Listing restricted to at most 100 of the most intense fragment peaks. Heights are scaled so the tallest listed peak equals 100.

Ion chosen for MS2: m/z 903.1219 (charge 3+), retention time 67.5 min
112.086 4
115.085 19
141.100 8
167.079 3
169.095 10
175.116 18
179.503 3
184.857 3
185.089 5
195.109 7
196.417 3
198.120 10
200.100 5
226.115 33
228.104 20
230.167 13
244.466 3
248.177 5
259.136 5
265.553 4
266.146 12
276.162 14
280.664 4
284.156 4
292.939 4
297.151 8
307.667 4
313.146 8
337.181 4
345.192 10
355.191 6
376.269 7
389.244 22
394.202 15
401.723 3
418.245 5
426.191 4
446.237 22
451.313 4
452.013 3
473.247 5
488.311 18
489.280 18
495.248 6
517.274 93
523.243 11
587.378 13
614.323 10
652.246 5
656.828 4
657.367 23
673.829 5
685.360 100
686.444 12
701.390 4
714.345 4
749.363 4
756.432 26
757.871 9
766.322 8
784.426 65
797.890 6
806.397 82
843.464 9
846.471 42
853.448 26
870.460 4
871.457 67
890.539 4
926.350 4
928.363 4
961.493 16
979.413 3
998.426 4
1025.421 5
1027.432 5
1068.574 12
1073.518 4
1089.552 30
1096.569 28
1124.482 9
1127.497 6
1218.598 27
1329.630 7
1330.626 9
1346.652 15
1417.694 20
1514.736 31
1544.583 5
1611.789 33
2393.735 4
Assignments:
y1 +R	175.116
y2 +T	276.162
y3 +I	389.244
y4 +V	488.311
y5 +V	587.378
y6 +V	686.444
y7 +C[Carbamidomethyl]	846.471
y8 +D	961.493
y9 +Q	1089.552
y10 +E	1218.598
y11 +Q	1346.652
y11++	673.829
y12 +A	1417.694
y13 +P	1514.736
y13++	757.871
y14 +P	1611.789
y14++	806.397
b1 +[TMT6plex]-D	345.192
b2 +T	446.237
b3 +A	517.274
b4 +P	614.323
b5 +A	685.360
b6 +V	784.426
b7 +S	871.457
b9 +PQ	1096.569
y2-NH3	259.136
y11-NH3	1329.630
y13-NH3++	749.363
y14-NH3++	797.890
b7-H2O	853.448
a2	418.245
a3	489.280
a5	657.367
a6	756.432
a7	843.464
a9	1068.574
int. AP-CO	141.100
int. SP-H2O	167.079
int. AP	169.095
int. SP	185.089
int. PP	195.109
int. PQ-CO	198.120
int. AQ	200.100
int. PQ	226.115
int. PPA	266.146
int. VSP	284.156
int. PAQ	297.151
int. SPQ	313.146
int. PAVS	355.191
int. QPPA	394.202
int. PAQE	426.191
int. PPAQE	523.243
imm R-NH3	112.086
intact tag	230.167
y11-NH3 13C	1330.626
Call: [TMT6plex]-DTAPAVSPQPPAQEQDC[Carbamidomethyl]VVVITR
Assignment confidence: very high, 99%
Runners-up: none
Formula: C113[13C]4H192N31[15N]O39S
Precursor mass error: -15.2 ppm
Explained intensity: 86%
Cleavages seen: 21 of 22
From protein: Inactive tyrosine-protein kinase PRAG1 (Prag1, Q571I4)
Species: Mus musculus
Observed mass: 2706.344 Da

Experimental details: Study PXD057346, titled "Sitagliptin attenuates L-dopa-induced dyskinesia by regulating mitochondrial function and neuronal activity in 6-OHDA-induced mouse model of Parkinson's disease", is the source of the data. The specimen is from Mus musculus. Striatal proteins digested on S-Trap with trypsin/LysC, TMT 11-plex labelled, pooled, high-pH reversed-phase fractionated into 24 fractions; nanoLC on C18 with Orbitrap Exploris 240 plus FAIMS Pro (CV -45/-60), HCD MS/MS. The sample: run type: fraction series; material: striatum; mixed conditions: vehicle + L-dopa and sitagliptin + L-dopa; fraction: fraction 03. The protein sample was treated with trypsin for digestion. Instrument = Orbitrap Exploris 240; fragmentation = HCD.